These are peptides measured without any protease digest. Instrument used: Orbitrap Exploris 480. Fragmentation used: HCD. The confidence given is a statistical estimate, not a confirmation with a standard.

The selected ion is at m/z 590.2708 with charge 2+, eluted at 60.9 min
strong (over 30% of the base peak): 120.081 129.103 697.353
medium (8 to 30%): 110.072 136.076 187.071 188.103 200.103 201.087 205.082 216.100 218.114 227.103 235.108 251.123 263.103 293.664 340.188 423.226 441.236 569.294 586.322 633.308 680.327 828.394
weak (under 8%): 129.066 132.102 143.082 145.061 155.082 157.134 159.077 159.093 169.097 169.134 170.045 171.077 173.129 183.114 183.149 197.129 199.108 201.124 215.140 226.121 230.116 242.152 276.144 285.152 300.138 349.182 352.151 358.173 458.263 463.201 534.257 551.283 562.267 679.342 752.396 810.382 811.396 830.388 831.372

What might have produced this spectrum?
PELTQQMFDA, confident

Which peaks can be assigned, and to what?
205.082: y2 | 352.151: y3 | 227.103: b2 | 340.188: b3 | 441.236: b4 | 569.294: b5 | 697.353: b6 | 828.394: b7 | 187.071: y2-H2O | 423.226: b4-H2O | 551.283: b5-H2O | 679.342: b6-H2O | 680.327: b6-NH3 | 810.382: b7-H2O | 199.108: a2 | 358.173: internal TQQ | 120.081: immonium F

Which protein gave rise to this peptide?
Tubulin beta-3 chain (TUBB3, Q13509, Homo sapiens), residues 287 to 296; it is shared, with other genes numbering 3.

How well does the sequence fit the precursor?
Using the theoretical m/z of 590.2712, one obtains an error of -0.6 ppm.

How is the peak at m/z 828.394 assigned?
mz=828.394; ion=b7; description=the first 7 residues (PELTQQM), charge 1+

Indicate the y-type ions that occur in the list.
y2 and y3.